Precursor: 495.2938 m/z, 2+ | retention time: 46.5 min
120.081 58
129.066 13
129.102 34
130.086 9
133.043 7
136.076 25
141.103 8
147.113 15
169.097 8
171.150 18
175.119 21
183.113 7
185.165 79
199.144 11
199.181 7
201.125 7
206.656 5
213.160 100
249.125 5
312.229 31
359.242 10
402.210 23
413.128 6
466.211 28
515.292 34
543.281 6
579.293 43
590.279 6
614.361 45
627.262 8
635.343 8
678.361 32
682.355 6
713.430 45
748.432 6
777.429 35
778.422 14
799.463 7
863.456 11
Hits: {"VLVVLGSM[Oxidation]R": "99%"}
Elemental formula: C43H80N12O12S; Monoisotopic mass: 988.5739 Da; Matched intensity: 65%; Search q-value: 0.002; Residues the ladder does not order: V1-L2, G6-M8
Fragment matches:
120.081 58 unassigned
129.066 13 unassigned
129.102 34 unassigned
130.086 9 unassigned
133.043 7 unassigned
136.076 25 unassigned
141.103 8 unassigned
147.113 15 unassigned
169.097 8 unassigned
171.150 18 int VV-CO
175.119 21 y1
183.113 7 unassigned
185.165 79 a2
199.144 11 int VV
199.181 7 unassigned
201.125 7 unassigned
206.656 5 unassigned
213.160 100 b2
249.125 5 unassigned
312.229 31 b3
359.242 10 unassigned
402.210 23 y4-CH4SO
413.128 6 unassigned
466.211 28 y4
515.292 34 y5-CH4SO
543.281 6 unassigned
579.293 43 y5
590.279 6 unassigned
614.361 45 y6-CH4SO
627.262 8 unassigned
635.343 8 unassigned
678.361 32 y6
682.355 6 unassigned
713.430 45 y7-CH4SO
748.432 6 unassigned
777.429 35 y7
778.422 14 unassigned
799.463 7 unassigned
863.456 11 unassigned

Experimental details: Proteins were proteolysed with trypsin. The data come from Q Exactive HF.